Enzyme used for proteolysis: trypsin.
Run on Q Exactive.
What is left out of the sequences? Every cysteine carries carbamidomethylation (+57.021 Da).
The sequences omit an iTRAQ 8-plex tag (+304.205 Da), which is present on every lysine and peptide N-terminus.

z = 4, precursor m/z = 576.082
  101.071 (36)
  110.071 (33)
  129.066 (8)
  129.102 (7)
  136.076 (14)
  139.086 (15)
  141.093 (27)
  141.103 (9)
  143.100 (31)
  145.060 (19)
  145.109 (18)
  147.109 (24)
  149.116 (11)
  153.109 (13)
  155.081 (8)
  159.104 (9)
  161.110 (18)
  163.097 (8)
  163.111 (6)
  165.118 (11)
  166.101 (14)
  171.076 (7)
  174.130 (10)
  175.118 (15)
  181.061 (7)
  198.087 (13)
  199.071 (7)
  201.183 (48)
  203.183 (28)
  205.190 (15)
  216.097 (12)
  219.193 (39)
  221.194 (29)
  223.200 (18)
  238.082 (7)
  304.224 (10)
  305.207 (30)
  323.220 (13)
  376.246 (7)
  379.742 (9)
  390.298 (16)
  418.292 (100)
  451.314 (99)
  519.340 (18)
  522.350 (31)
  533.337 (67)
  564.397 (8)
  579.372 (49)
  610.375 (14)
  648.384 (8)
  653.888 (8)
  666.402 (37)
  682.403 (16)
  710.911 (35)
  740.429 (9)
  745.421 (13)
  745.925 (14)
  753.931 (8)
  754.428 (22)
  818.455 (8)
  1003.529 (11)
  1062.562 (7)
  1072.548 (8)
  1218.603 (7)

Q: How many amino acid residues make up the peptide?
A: It has 18 residues.

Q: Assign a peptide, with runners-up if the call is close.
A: LPSRPPLPGSGGSQSGAK
Confidence: near certain, 99%
Next best: none close

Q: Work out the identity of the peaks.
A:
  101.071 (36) imm. Q
  110.071 (33) ?
  129.066 (8) internal GA
  129.102 (7) ?
  136.076 (14) ?
  139.086 (15) ?
  141.093 (27) ?
  141.103 (9) ?
  143.100 (31) ?
  145.060 (19) internal GS
  145.109 (18) ?
  147.109 (24) ?
  149.116 (11) ?
  153.109 (13) ?
  155.081 (8) internal PG
  159.104 (9) ?
  161.110 (18) ?
  163.097 (8) ?
  163.111 (6) ?
  165.118 (11) ?
  166.101 (14) ?
  171.076 (7) ?
  174.130 (10) ?
  175.118 (15) ?
  181.061 (7) ?
  198.087 (13) internal SQ-H2O
  199.071 (7) ?
  201.183 (48) ?
  203.183 (28) ?
  205.190 (15) ?
  216.097 (12) internal SQ
  219.193 (39) ?
  221.194 (29) ?
  223.200 (18) ?
  238.082 (7) ?
  304.224 (10) ?
  305.207 (30) ?
  323.220 (13) ?
  376.246 (7) ?
  379.742 (9) b4²⁺
  390.298 (16) a1
  418.292 (100) b1
  451.314 (99) y1
  519.340 (18) ?
  522.350 (31) y2
  533.337 (67) b7²⁺
  564.397 (8) ?
  579.372 (49) y3
  610.375 (14) b9²⁺
  648.384 (8) y4-H2O
  653.888 (8) b10²⁺
  666.402 (37) y4
  682.403 (16) b11²⁺
  710.911 (35) b12²⁺
  740.429 (9) ?
  745.421 (13) b13-H2O²⁺
  745.925 (14) b13-H2O²⁺ iso1
  753.931 (8) ?
  754.428 (22) b13²⁺
  818.455 (8) b14²⁺
  1003.529 (11) ?
  1062.562 (7) ?
  1072.548 (8) ?
  1218.603 (7) ?

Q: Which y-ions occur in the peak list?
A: y1, y2, y3 and y4.